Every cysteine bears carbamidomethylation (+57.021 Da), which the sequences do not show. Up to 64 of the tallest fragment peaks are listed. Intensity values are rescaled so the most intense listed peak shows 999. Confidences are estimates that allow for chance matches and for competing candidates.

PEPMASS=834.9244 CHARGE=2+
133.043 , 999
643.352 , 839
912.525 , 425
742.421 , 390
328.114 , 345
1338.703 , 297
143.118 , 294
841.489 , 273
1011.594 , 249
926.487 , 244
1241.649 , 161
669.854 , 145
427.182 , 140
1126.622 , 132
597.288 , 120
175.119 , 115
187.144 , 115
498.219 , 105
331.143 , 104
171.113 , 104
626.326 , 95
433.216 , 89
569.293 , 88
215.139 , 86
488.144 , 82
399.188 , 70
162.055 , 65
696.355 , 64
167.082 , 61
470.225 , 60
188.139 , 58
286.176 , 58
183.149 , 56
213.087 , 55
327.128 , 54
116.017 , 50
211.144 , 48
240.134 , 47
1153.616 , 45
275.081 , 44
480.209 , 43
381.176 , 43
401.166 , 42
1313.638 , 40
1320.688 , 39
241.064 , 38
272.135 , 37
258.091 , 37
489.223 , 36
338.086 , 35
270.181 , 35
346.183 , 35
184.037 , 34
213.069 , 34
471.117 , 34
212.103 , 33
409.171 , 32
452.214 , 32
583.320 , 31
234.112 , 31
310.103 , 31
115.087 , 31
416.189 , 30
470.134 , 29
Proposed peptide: GICPN(+0.98)DVAVVPISGNR
ID confidence: 0.99
Molecular formula: C70H117N21O24S | Monoisotopic mass: 1667.8301 Da | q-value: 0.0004 | Source protein: Prolactin-inducible protein homolog (Pip, A6IF54) | Protein positions: 121-136 | Species: Rattus norvegicus | Precursor neutral mass: 1667.834 Da | Stretches of unproven order: G1-I2, P11-I12, G14-N15
Fragment ions:
133.043,Imm-C(cam)
143.118,a_2
171.113,b_2
175.119,y_1
183.149,internal PI-CO
211.144,internal PI
213.087,internal PN(+0.98)
258.091,internal CP
270.181,internal VAV
272.135,y_2-NH3
328.114,internal PN(+0.98)D
331.143,b_3
346.183,y_3
401.166,internal N(+0.98)DVA
416.189,y_4-NH3
427.182,internal PN(+0.98)DV
433.216,y_4
488.144,internal CPN(+0.98)D
498.219,internal PN(+0.98)DVA
597.288,internal PN(+0.98)DVAV
626.326,y_6-NH3
643.352,y_6
669.854,y_13++
742.421,y_7
841.489,y_8
912.525,y_9
1011.594,y_10
1126.622,y_11
1241.649,y_12
1320.688,y_13-H2O
1338.703,y_13

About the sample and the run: Origin (species): Rattus norvegicus. The protein sample was treated with trypsin for digestion.